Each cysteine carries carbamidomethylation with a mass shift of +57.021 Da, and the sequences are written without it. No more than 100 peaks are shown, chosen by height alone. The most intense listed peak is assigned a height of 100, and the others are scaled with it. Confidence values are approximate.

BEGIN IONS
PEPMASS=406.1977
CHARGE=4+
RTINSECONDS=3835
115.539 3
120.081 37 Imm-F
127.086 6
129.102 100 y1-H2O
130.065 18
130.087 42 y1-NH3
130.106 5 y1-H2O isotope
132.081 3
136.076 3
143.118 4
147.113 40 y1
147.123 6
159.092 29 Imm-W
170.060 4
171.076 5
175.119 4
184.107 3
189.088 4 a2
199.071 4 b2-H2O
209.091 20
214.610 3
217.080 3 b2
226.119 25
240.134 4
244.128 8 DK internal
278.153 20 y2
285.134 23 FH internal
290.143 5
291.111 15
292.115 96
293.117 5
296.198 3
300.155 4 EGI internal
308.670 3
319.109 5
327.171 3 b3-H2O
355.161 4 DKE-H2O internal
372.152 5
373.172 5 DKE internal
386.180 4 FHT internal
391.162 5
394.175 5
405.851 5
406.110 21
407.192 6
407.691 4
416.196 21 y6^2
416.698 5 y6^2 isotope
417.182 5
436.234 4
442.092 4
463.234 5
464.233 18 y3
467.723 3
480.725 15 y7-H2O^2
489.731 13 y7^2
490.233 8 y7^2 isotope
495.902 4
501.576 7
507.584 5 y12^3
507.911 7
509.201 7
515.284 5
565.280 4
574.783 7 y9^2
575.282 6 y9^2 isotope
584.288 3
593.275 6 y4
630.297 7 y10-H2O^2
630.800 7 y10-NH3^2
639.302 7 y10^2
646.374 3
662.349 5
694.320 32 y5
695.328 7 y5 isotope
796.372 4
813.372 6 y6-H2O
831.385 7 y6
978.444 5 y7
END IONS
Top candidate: TDKEGIFHTEWMK
Est. probability: 99%
PTMs: none
Formula: C73H108N18O22S
Calculated monoisotopic mass: 1620.7606 Da
Mass error: +0.7 ppm
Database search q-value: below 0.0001
Taxon: Bacillus subtilis
Precursor neutral mass: 1620.762 Da

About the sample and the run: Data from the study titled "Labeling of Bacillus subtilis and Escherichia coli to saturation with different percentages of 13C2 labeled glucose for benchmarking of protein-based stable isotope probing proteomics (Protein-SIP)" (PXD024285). Organisms in this study: Escherichia coli and Bacillus subtilis subsp. subtilis 6051-HGW. The sample: strain: ATCC 6051; material: cells; medium: Bacillus minimal medium with glucose; treatment: glucose-2-13C labeling; dose: 0% 13C2 glucose (natural abundance). The protease used was trypsin. Run on Q Exactive Plus, fragmented with HCD.